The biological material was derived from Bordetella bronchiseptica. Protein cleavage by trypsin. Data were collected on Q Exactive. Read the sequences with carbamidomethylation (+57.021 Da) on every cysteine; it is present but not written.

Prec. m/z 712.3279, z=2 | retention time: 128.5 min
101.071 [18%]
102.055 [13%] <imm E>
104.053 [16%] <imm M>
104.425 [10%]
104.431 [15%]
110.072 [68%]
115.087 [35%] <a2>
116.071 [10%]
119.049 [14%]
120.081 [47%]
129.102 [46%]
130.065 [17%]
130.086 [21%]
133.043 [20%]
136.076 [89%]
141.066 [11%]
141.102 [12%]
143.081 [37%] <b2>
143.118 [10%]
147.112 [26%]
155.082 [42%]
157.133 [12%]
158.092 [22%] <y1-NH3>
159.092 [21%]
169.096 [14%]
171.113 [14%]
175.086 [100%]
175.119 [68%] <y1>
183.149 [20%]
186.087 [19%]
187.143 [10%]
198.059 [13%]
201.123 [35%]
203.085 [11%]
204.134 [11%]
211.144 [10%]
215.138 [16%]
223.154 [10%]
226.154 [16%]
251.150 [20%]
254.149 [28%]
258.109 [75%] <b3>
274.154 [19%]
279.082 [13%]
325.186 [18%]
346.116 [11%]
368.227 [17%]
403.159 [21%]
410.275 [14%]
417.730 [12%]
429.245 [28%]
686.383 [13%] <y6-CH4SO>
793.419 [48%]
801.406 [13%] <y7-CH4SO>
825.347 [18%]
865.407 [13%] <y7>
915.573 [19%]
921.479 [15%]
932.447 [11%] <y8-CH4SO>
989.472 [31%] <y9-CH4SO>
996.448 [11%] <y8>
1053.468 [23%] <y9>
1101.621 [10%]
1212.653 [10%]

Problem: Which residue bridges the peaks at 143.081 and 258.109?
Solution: The distance between the peaks is 115.028, which fits the residue mass of aspartate (D), 115.027.

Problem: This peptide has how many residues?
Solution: Residue count: 13.

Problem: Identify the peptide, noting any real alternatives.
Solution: AADLGMDTVM[Oxidation]VER
Assignment confidence: fairly high

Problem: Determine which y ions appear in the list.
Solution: y1, y7, y8 and y9.

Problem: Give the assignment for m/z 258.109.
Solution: The peak at m/z 258.109 belongs to b3, i.e. the first 3 residues (AAD), charge 1+.

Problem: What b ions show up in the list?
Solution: b2 and b3.

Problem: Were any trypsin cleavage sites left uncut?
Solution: There are none.